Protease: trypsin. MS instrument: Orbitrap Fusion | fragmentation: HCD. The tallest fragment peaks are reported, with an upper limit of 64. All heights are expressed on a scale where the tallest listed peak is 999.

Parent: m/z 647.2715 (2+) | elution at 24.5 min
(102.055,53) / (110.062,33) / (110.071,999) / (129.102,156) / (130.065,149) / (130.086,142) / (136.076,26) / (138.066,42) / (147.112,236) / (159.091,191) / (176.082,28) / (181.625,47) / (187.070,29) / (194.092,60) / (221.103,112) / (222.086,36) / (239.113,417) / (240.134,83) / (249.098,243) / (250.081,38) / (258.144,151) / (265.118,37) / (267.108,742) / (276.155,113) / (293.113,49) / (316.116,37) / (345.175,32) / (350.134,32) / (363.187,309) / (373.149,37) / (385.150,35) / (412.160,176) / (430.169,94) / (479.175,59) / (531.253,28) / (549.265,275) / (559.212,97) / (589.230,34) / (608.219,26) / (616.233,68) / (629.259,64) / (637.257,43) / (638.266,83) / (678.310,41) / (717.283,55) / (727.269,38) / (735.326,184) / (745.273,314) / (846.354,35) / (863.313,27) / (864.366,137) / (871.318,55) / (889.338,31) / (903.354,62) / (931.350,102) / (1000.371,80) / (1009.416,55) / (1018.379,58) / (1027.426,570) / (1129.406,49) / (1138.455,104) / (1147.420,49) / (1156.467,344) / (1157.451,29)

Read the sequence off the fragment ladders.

The neutral mass calculated from the precursor m/z 647.2715 and charge 2+ is 1292.528 Da.

Take water plus a proton (19.018) as the start and read the y series from the C-terminus:
y1 147.112: +128.094 = K
y2 276.155: +129.043 = E
y3 363.187: +87.032 = S
y4 549.265: +186.078 = W
y5 678.310: +129.045 = E
y6 735.326: +57.016 = G
y7 864.366: +129.040 = E
y8 1027.426: +163.060 = Y
y9 1156.467: +129.041 = E
Step from the last y ion to MH+: 137.07 = H

b series, read from the N-terminus, beginning at a proton (1.007):
b2 267.108: +266.101 = perhaps E + H (order unknown)
b3 430.169: +163.061 = Y
b4 559.212: +129.043 = E
b5 616.233: +57.021 = G
b6 745.273: +129.040 = E
b7 931.350: +186.077 = W
b8 1018.379: +87.029 = S
b9 1147.420: +129.041 = E
What remains between the final b ion and the whole peptide (MH+, less water)? 128.11 = K

Peptide matched to the spectrum: HEYEGEWSEK, computed mass 1292.531 Da.

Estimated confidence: 0.99
Interpreted peaks: E immonium at 102.055, H immonium at 110.071, y1-H2O at 129.102, y1-NH3 at 130.086, Y immonium at 136.076, y1 at 147.112, W immonium at 159.091, int(EG) at 187.070, a2 at 239.113, b2-H2O at 249.098, y2-H2O at 258.144, int(EY-CO) at 265.118, b2 at 267.108, y2 at 276.155, int(EY) at 293.113, y3-H2O at 345.175, int(YEG) at 350.134, y3 at 363.187, b6++ at 373.149, b3-H2O at 412.160, b3 at 430.169, int(EYEG) at 479.175, y4-H2O at 531.253, y4 at 549.265, b4 at 559.212, b5 at 616.233, precursor-H2O++ at 638.266, y5 at 678.310, a6 at 717.283, b6-H2O at 727.269, y6 at 735.326, b6 at 745.273, y7-H2O at 846.354, y7 at 864.366, a7 at 903.354, b7 at 931.350, b8-H2O at 1000.371, y8-H2O at 1009.416, b8 at 1018.379, y8 at 1027.426, b9-H2O at 1129.406, y9-H2O at 1138.455, b9 at 1147.420, y9 at 1156.467